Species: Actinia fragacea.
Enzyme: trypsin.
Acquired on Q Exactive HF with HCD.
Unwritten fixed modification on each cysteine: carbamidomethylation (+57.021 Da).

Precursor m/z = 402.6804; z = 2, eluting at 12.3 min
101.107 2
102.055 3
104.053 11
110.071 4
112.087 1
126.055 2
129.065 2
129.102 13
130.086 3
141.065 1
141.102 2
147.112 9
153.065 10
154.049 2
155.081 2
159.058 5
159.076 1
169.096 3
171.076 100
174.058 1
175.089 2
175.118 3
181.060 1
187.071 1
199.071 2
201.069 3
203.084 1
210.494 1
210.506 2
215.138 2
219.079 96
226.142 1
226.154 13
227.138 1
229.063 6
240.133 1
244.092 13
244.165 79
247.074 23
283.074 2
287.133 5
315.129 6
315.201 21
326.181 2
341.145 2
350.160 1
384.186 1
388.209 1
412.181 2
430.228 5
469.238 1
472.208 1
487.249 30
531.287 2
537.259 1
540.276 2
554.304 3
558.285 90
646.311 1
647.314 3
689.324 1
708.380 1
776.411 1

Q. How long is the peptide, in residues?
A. Residues: 8.

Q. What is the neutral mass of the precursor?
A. 803.346 Da, calculated as (m/z − 1.00728) × 2.

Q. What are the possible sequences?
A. DMAGDAPK
Conf.: 99%

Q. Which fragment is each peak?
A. 101.107 [immonium K], 104.053 [immonium M], 129.065 [internal AG], 129.102 [y1-18], 130.086 [y1-17], 141.102 [internal AP-28], 147.112 [y1], 159.076 [internal DA-28], 169.096 [internal AP], 175.089 [internal MA-28], 187.071 [internal DA], 203.084 [internal MA], 219.079 [a2], 226.154 [y2-18], 227.138 [y2-17], 229.063 [b2-18], 244.092 [internal AGD], 244.165 [y2], 247.074 [b2], 315.129 [internal AGDA], 315.201 [y3], 341.145 [internal GDAP], 430.228 [y4], 469.238 [y5-18], 487.249 [y5], 540.276 [y6-18], 558.285 [y6], 689.324 [y7]

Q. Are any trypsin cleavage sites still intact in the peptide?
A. Missed cleavages: none.

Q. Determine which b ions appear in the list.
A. b2.

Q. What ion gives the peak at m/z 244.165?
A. Ion y2 is the peak at m/z 244.165: the last 2 residues (PK), charge 1+.

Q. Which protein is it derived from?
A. Secreted acidic protein 1A-like isoform X1 (LOC116296529, A0A6P8HVI0, Actinia tenebrosa), residues 51 to 58.